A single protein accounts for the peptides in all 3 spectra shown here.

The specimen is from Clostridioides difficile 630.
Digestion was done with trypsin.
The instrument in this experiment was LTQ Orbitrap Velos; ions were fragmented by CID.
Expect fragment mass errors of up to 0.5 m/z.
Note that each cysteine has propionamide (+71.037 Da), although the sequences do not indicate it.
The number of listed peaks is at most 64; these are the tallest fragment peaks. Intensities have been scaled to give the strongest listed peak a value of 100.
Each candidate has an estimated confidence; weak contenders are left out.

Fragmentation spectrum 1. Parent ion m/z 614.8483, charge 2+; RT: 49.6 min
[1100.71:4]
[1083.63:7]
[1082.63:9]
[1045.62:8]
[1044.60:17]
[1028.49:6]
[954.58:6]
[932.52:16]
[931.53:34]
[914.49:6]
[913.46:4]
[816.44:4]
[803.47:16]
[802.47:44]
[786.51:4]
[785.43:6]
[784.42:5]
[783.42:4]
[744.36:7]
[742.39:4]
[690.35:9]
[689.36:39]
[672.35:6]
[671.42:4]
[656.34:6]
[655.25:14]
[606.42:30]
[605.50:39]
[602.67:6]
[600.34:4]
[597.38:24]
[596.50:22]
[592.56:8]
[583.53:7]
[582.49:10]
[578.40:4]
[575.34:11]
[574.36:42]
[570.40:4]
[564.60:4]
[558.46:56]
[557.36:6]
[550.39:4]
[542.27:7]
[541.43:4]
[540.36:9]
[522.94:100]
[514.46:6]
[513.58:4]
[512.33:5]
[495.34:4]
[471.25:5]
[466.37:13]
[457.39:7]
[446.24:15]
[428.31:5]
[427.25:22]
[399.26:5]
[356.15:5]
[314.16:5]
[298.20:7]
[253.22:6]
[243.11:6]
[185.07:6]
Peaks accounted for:
m/z 522.94: y9²⁺
m/z 558.46: y10²⁺
m/z 802.47: y7
m/z 574.36: y5
m/z 605.50: precursor-H2O²⁺
m/z 689.36: y6
m/z 931.53: y8
m/z 427.25: b4
m/z 1044.60: y9
m/z 803.47: y7 13C
m/z 932.52: y8 13C
m/z 446.24: y4
m/z 655.25: b6
m/z 466.37: y8²⁺
m/z 575.34: y5 13C
m/z 690.35: y6 13C
m/z 1082.63: b10
m/z 540.36: b5
m/z 1045.62: y9 13C
m/z 1083.63: b10 13C
m/z 298.20: b3
m/z 785.43: y7-NH3
m/z 672.35: y6-NH3
m/z 914.49: y8-NH3
m/z 954.58: b9
m/z 656.34: b6 13C
m/z 557.36: y5-NH3
m/z 185.07: b2
m/z 784.42: y7-H2O
m/z 512.33: a5
m/z 399.26: a4
m/z 913.46: y8-H2O
m/z 671.42: y6-H2O
m/z 783.42: b7
m/z 541.43: b5 13C
m/z 786.51: y7-NH3 13C
Putative peptide: IALEIDKGNQK
Confidence: very high, 99%

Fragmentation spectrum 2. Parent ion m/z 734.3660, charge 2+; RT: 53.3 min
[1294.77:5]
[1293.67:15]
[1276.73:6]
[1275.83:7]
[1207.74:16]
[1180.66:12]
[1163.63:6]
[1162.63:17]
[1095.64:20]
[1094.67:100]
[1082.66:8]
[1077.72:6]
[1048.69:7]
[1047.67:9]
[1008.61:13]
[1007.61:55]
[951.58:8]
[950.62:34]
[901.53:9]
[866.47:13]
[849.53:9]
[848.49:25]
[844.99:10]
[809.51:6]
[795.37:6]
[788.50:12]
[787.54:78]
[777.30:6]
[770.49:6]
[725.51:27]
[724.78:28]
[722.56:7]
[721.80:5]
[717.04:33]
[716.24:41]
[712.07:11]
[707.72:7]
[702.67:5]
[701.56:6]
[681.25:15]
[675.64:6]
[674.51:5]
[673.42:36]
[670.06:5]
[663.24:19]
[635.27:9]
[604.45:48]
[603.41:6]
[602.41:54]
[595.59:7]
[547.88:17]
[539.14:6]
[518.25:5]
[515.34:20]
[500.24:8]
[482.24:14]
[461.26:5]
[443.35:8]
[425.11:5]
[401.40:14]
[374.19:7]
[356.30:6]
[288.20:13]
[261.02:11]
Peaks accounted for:
m/z 1094.67: y10
m/z 787.54: y7
m/z 1007.61: y9
m/z 602.41: y5
m/z 604.45: y11²⁺
m/z 673.42: y6
m/z 950.62: y8
m/z 725.51: precursor-H2O²⁺
m/z 848.49: b8-H2O
m/z 515.34: y4
m/z 1095.64: y10 13C
m/z 1162.63: b11-H2O
m/z 547.88: y10²⁺
m/z 1207.74: y11
m/z 1293.67: b12
m/z 681.25: b6
m/z 401.40: y3
m/z 288.20: y2
m/z 866.47: b8
m/z 1008.61: y9 13C
m/z 1180.66: b11
m/z 788.50: y7 13C
m/z 849.53: b8-H2O 13C
m/z 951.58: y8 13C
m/z 500.24: b5-H2O
m/z 443.35: b4-H2O
m/z 1275.83: b12-H2O
m/z 374.19: b3
m/z 795.37: b7
m/z 1077.72: y10-NH3
m/z 356.30: b3-H2O
m/z 770.49: y7-NH3
m/z 603.41: y5 13C
m/z 777.30: b7-H2O
m/z 674.51: y6 13C
m/z 518.25: b5
m/z 1294.77: b12 13C
m/z 670.06: y12²⁺
m/z 461.26: b4
Putative peptide: EMISGYNASNIIR
Confidence: very high, 99%

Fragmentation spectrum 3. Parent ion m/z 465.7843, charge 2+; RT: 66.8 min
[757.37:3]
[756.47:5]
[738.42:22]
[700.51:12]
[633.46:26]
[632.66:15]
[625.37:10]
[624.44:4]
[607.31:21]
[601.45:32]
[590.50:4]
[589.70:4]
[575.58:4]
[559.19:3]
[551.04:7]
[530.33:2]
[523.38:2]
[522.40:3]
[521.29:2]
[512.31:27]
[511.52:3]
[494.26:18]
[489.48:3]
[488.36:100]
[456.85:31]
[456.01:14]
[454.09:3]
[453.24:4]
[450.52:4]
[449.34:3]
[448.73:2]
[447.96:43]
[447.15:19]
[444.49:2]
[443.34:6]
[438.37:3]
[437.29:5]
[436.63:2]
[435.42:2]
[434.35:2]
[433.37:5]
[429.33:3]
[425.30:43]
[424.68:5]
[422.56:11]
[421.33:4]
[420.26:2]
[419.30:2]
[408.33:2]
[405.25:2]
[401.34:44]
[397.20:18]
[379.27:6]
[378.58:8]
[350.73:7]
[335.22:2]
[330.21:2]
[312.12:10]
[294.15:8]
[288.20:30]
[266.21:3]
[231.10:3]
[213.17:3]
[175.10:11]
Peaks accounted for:
m/z 488.36: y4
m/z 401.34: y3
m/z 425.30: b4-H2O
m/z 601.45: y5
m/z 456.85: precursor-H2O²⁺
m/z 288.20: y2
m/z 512.31: b5-H2O
m/z 738.42: b7-H2O
m/z 700.51: y6
m/z 175.10: y1
m/z 312.12: b3-H2O
m/z 625.37: b6-H2O
m/z 443.34: b4
m/z 756.47: b7
m/z 213.17: b2-H2O
m/z 757.37: b7 13C
m/z 231.10: b2
m/z 489.48: y4 13C
m/z 330.21: b3
m/z 444.49: b4 13C
m/z 530.33: b5
Putative peptide: ETVLSLLR
Confidence: very high, 99%

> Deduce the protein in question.
DUF4132 domain-containing protein (CD630_03400, Q18D80).